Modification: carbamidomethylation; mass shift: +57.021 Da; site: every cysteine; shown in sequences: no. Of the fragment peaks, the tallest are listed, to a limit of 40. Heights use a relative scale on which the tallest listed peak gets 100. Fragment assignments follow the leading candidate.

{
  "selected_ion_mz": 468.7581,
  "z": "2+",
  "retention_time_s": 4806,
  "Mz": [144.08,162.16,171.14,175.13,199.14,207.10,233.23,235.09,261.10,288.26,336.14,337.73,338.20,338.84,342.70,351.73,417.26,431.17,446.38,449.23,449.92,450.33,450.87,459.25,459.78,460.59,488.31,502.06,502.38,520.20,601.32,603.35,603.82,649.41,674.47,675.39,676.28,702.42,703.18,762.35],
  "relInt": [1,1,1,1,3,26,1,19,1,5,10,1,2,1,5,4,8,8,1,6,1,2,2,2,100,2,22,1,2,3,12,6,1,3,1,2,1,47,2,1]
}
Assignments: p-H2O^2 at 459.78; y_6 at 702.42; a_2 at 207.10; y_4 at 488.31; b_2 at 235.09; y_5 at 601.32; b_3 at 336.14; y_3 at 417.26; b_4-H2O at 431.17; b_4 at 449.23; y_2 at 288.26; y_6-H2O^2 at 342.70; y_6^2 at 351.73; b_5 at 520.20; b_6 at 649.41
Peptide: SFTLAELR
P(correct): 0.99
Chemical formula: C42H69N11O13; Calculated mass: 935.5076 Da; Explained intensity: 87%; Bond coverage: 5 of 7; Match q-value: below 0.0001; Protein: Sulfite oxidase (AB1Y20_000281, A0AB34K7F5); Position in protein: 257-264; Taxon: Prymnesium parvum; Precursor neutral mass: 935.502 Da

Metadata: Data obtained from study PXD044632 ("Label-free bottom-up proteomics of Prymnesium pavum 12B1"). Biological source: Prymnesium parvum. Experimental condition: strain: 12B1; material: lyophilized cell pellet; extract: tryptic peptides (urea/SDS lysate). Protein cleavage by trypsin. The fragmentation method was CID, and the measurements were made on Orbitrap Fusion. Fragment masses are of low resolution, good to about 0.5 m/z.